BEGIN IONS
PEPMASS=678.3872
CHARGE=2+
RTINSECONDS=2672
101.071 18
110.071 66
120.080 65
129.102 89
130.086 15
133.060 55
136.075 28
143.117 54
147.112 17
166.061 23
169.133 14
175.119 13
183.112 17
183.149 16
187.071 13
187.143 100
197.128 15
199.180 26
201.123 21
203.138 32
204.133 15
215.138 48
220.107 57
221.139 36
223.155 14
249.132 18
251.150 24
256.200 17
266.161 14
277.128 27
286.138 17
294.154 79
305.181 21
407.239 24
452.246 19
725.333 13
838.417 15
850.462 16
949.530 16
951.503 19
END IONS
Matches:
1) (cam)-VHLVGIDIFTGK (low, 40%)
2) VH(cam)LVGIDIFTGK (very low, 30%)
Observed mass: 1354.760 Da
Fragment ions, assuming the first: 147.112 [y1] | 204.133 [y2] | 305.181 [y3] | 452.246 [y4] | 850.462 [y8] | 949.530 [y9] | 294.154 [b2] | 407.239 [b3] | 130.086 [y1-NH3] | 129.102 [a1] | 266.161 [a2] | 286.138 [internal GID] | 110.071 [Imm-H] | 120.080 [Imm-F]

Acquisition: Digest: trypsin. Which fragmentation method? HCD.